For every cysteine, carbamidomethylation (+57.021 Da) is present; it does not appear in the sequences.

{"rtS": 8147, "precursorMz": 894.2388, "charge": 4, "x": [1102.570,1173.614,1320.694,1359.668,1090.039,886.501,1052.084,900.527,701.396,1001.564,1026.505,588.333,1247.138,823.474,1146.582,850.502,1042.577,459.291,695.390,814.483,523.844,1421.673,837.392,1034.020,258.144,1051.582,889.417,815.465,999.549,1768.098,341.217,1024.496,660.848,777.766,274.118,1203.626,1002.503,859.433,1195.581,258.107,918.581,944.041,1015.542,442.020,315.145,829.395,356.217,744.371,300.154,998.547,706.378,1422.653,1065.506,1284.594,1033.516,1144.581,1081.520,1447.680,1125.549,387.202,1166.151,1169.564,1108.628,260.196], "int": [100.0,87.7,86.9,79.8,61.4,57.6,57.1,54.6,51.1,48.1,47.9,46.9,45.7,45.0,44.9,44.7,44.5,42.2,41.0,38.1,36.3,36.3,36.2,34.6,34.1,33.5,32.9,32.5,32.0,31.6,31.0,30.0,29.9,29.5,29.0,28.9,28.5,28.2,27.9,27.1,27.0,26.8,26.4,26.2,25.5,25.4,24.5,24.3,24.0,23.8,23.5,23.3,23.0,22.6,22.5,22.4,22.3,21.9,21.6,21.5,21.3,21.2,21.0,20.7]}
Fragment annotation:
1102.570 → y10
1173.614 → y11
1359.668 → y13
886.501 → y8
1052.084 → b20^2 13C
900.527 → b17^2
701.396 → b20^3
588.333 → y5
1042.577 → b20-H2O^2
459.291 → y4
814.483 → b15^2
523.844 → b9^2
258.144 → y2-NH3
1051.582 → b20^2
815.465 → y7
341.217 → internal LNI
258.107 → internal DAA
918.581 → b8
944.041 → b18^2
1015.542 → y9
300.154 → internal IGE
Sequence: KRPVPLNIKPIGEGQATSNTIDAASEANLEALQK
Confidence: 0.90
Molecular formula: C154H261N45O52
Calculated mass: 3572.9162 Da
Precursor mass error: +2.8 ppm
Share of listed intensity explained: 41%
Cleavages seen: 14 of 33
Precursor neutral mass: 3572.926 Da

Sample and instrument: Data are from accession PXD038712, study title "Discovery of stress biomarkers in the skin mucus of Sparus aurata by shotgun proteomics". The sample was prepared from Sparus aurata. Experimental condition: material: skin mucus; treatment: hypoxia. Digestion of the proteins employed trypsin. Run on Q Exactive.